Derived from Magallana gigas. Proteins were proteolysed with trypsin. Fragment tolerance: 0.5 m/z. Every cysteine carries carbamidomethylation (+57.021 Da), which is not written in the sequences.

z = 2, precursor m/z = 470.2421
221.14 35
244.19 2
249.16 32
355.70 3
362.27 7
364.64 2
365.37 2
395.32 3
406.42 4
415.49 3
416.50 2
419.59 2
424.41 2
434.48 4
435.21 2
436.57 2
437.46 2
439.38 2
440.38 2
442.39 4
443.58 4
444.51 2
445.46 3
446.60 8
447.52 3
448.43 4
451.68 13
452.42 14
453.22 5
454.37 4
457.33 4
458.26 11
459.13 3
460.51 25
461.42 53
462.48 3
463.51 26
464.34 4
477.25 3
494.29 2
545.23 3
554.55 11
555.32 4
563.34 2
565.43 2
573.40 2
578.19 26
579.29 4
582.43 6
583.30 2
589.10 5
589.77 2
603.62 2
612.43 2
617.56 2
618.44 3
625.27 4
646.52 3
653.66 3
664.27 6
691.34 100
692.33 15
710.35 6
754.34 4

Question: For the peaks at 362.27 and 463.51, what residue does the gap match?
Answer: The observed gap, 101.24, agrees with the residue mass of threonine (T), 101.05.

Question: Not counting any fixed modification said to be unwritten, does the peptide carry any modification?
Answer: Modifications to report: none.

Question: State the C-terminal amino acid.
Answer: It is lysine (K).

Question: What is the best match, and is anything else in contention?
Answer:
  TFITNTDK | good, 90%

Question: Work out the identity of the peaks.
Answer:
221.14 → a2
244.19 → y2-H2O
249.16 → b2
362.27 → b3
461.42 → p-H2O²⁺
463.51 → b4
464.34 → b4 isotope
477.25 → y4
578.19 → y5
579.29 → y5 isotope
691.34 → y6
692.33 → y6 isotope